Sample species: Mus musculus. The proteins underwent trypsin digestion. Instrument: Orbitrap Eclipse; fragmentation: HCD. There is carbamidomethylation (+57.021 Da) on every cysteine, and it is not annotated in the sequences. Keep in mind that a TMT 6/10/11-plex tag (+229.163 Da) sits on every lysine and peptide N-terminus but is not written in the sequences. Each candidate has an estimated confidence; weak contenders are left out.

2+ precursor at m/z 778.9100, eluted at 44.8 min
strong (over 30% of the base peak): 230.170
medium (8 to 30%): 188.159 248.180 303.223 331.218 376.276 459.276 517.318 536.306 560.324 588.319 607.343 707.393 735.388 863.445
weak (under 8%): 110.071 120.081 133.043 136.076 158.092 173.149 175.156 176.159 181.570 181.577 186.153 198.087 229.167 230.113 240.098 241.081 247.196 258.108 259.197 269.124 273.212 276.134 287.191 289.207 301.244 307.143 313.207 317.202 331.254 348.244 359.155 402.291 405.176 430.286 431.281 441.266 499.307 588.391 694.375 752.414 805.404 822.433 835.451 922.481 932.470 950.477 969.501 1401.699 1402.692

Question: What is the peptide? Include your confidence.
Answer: TQEFQSACK [0.99]

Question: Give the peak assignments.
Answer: whole tag at 230.170, b3 at 588.319, b1 at 331.218, y1 at 376.276, b2 at 459.276, a1 at 303.223, a3 at 560.324, y2 at 536.306, b5 at 863.445, b4 at 735.388, y3 at 607.343, a4 at 707.393, y4 at 694.375, Imm-F at 120.081, a2 at 431.281, b6 at 950.477, a5 at 835.451, y6 at 969.501, b2-H2O at 441.266, a6 at 922.481, y5 at 822.433, int QEF at 405.176, Imm-C(cam) at 133.043, b6-H2O at 932.470, y5-NH3 at 805.404

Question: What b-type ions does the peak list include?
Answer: b1, b2, b3, b4, b5 and b6.